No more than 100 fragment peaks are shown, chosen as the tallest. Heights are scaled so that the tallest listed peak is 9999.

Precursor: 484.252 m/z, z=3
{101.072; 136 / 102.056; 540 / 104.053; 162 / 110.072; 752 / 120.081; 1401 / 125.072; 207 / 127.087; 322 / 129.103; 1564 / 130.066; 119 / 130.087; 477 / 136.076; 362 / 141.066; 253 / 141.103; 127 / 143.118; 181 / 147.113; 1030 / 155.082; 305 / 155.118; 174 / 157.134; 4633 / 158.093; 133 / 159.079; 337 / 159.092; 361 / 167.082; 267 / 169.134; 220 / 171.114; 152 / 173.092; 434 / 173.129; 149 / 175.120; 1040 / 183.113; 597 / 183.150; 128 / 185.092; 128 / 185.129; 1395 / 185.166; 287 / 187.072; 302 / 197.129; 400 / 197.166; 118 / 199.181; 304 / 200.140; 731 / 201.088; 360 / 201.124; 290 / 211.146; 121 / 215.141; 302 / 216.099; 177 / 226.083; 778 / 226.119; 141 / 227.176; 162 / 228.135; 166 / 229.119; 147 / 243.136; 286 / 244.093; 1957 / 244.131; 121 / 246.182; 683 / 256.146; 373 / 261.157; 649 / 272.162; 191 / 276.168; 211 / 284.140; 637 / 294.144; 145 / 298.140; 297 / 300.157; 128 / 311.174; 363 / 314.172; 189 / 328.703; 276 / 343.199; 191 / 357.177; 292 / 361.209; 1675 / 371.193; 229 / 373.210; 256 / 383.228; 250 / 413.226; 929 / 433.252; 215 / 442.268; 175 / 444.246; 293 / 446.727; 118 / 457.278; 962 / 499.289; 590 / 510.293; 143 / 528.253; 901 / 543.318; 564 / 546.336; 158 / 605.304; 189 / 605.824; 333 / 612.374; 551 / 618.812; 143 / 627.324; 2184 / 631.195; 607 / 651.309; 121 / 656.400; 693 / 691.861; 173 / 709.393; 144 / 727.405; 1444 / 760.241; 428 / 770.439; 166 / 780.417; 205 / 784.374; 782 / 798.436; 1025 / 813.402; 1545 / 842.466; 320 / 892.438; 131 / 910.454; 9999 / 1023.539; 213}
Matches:
1. ALENIPWVDHTR (confidence 0.99)
Modified residues: none | Elemental formula: C65H99N19O19 | Calculated monoisotopic mass: 1449.7365 Da | Cleavages seen: 10 of 11 | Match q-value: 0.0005
Peak annotations: imm(E) at 102.056, imm(H) at 110.072, a2 at 157.134, y1-17 at 158.093, imm(W) at 159.092, y1 at 175.120, IP-28 internal at 183.150, b2 at 185.129, NI-28 internal at 200.140, IP internal at 211.146, LE-28 internal at 215.141, EN-28 internal at 216.099, EN-18 internal at 226.083, NI internal at 228.135, LE internal at 243.136, EN internal at 244.093, PW-28 internal at 256.146, y2 at 276.168, PW internal at 284.140, b3 at 314.172, LEN internal at 357.177, y3 at 413.226, y7-18(2+) at 446.727, y4 at 528.253, y5 at 627.324, y6 at 813.402, y7-18 at 892.438, y7 at 910.454, y8 at 1023.539

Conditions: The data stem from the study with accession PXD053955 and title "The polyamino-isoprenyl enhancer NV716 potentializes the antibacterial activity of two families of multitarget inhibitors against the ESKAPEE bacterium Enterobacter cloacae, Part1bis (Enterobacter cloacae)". The sample was taken from Enterobacter cloacae. The proteins were cleaved with trypsin. The measurements were made on Q Exactive Plus. Processing: isotope clusters collapsed and converted to charge 1; other peaks left as measured.